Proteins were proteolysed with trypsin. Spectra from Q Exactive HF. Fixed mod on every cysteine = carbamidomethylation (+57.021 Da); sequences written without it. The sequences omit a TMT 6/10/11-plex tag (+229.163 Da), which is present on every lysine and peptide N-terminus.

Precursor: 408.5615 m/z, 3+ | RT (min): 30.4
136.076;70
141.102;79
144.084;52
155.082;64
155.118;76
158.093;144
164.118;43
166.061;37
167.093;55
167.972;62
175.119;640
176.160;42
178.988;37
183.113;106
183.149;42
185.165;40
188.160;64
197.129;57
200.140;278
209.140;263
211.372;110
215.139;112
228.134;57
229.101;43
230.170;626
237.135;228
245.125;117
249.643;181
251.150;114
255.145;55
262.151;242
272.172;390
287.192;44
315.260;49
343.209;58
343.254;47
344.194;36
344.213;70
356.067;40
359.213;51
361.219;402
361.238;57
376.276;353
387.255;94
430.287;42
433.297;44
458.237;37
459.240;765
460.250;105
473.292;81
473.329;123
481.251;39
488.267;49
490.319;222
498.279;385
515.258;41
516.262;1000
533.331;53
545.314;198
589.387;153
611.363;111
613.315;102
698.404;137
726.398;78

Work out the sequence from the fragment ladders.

Precursor m/z 408.5615, charge 3+, neutral mass 1222.663 Da.

y series, read from the C-terminus, beginning at water plus a proton (19.018):
y1 175.119: +156.101 = R
y2 262.151: +87.032 = S
y3 361.219: +99.068 = V
y4 498.279: +137.060 = H
y5 611.363: +113.084 = L/I
From the end of the y ladder to the whole peptide (MH+): 612.31 = an open gap

Start at 1.007 (a proton) and follow the b series from the N-terminus:
b1 287.192: +286.185 = G with the terminal +229.16
b2 344.213: +57.021 = G
b3 459.240: +115.027 = D
b4 516.262: +57.022 = G
b5 613.315: +97.053 = P
b6 726.398: +113.083 = L/I

The peptide that matches is GGDGPLHVSR, with a calculated mass of 1222.662 Da. The mass differences alone cannot distinguish L from I.

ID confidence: confident
Ion assignments:
- 175.119: y1
- 262.151: y2
- 361.219: y3
- 498.279: y4
- 249.643: y4++
- 611.363: y5
- 287.192: b1
- 344.213: b2
- 459.240: b3
- 516.262: b4
- 613.315: b5
- 726.398: b6
- 158.093: y1-NH3
- 245.125: y2-NH3
- 343.209: y3-H2O
- 344.194: y3-NH3
- 481.251: y4-NH3
- 488.267: a4
- 698.404: a6
- 155.082: GP internal
- 209.140: HV-CO internal
- 237.135: HV internal
- 251.150: LH internal
- 230.170: intact tag